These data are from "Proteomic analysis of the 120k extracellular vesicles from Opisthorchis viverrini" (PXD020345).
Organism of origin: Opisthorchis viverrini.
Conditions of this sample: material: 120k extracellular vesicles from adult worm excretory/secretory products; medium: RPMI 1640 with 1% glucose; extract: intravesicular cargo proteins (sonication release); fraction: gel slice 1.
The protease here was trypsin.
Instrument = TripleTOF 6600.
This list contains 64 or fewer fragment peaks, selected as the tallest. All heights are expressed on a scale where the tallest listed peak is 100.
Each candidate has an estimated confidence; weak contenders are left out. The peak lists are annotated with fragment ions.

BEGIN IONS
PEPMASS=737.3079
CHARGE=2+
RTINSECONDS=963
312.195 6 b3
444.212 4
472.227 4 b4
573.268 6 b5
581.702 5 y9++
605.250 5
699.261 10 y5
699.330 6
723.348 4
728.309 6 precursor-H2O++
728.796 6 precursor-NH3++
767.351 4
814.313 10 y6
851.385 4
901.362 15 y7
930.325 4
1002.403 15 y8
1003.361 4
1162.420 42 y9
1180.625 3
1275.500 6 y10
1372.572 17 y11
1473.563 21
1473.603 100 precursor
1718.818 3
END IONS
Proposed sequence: TPIC[+57.0215]TSDYC[+57.0215]SNR
Confidence: confident
Molecular formula: C58H92N18O23S2; Error: -0.8 ppm; Bond coverage: 7 of 11; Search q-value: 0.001